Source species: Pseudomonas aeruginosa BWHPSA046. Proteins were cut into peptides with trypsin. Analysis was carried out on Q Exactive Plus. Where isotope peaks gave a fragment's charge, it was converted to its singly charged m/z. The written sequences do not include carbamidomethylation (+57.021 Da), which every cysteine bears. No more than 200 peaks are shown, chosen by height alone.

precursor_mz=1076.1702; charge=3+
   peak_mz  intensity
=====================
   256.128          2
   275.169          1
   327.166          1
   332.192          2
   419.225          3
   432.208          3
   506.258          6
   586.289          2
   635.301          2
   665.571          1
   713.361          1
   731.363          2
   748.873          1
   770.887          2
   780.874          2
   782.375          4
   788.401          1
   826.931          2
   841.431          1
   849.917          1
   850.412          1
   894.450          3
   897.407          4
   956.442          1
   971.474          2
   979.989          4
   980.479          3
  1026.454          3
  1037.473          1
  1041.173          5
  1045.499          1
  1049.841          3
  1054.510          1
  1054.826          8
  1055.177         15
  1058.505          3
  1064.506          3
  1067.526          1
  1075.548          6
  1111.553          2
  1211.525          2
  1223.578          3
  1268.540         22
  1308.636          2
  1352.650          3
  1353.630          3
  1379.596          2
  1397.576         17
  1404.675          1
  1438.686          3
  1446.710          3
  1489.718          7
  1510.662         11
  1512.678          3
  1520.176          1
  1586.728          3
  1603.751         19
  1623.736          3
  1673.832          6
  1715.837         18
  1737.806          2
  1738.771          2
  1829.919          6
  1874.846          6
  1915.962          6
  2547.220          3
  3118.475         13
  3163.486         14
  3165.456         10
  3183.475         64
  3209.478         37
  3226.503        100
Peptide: M[Oxidation]RLEK[Carbamyl]EIETYHNLLEGGQEDFESSGAGK (85%); or [Carbamyl]-M[Oxidation]RLEKEIETYHNLLEGGQEDFESSGAGK (5%)
Same sequence; the site is what is uncertain.
Calculated mass: 3225.4884 Da
Precursor mass error: +0.1 ppm
Matched intensity: 47%
Bonds covered: 15 of 27
Protein match: Keratin, type I cytoskeletal 9 (KRT9, P35527)
Position in protein: 445-472
Protein's organism: Homo sapiens
Peak labels, taking the likeliest candidate: 275.169 y3; 332.192 y4; 419.225 y5; 506.258 y6; 586.289 b9-H2O^2+; 635.301 y7; 782.375 y8; 849.917 b13-H2O^2+; 850.412 b13-NH3^2+; 897.407 y9; 971.474 b15-NH3^2+; 979.989 b15^2+; 1026.454 y10; 1211.525 y12; 1268.540 y13; 1352.650 b10; 1379.596 y14-H2O; 1397.576 y14; 1489.718 b11; 1510.662 y15; 1586.728 b12-NH3; 1603.751 b12; 1623.736 y16; 1737.806 y17; 1829.919 b14; 1874.846 y18; 3226.503 p